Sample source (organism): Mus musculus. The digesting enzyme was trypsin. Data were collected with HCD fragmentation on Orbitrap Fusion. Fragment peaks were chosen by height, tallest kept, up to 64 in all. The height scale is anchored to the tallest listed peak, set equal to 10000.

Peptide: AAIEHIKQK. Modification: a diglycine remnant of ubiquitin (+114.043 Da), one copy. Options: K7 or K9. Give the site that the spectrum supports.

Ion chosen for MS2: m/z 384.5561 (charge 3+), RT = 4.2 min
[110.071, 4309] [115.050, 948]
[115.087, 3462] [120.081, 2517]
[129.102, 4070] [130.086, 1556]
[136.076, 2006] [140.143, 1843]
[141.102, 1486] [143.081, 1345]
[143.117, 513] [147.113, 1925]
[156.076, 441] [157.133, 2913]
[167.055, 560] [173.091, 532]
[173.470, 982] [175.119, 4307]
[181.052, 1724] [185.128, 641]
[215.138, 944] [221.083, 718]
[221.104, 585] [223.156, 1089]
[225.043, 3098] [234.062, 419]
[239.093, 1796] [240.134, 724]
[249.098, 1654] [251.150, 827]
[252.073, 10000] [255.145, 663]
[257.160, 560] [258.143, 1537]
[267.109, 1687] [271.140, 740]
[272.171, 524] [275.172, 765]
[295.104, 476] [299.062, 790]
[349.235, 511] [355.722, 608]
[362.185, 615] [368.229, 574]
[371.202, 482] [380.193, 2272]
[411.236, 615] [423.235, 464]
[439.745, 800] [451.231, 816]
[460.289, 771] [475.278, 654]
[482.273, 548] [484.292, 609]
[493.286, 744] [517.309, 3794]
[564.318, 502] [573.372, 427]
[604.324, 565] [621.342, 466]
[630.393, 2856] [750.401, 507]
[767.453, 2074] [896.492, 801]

The residue carrying it is K7: AAIEHIK[GG]QK. Compatible with y(1) at 147.113 and y(2) at 275.172: K7. Not compatible: K9.

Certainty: 99%
Ions assigned:
ion	m/z
y(1)	147.113
y(2)	275.172
y(3)	517.309
y(4)	630.393
y(5)	767.453
y(6)	896.492
b(2)	143.081
y(1)-H2O	129.102
y(1)-NH3	130.086
y(2)-H2O	257.160
y(2)-NH3	258.143
y(6)-H2O++	439.745
a(2)	115.087
internal-IEH-H2O	362.185
internal-IEH	380.193
internal-AIEH	451.231
internal-HIK[GG]	493.286
internal-HIK[GG]Q	621.342
Imm-H	110.071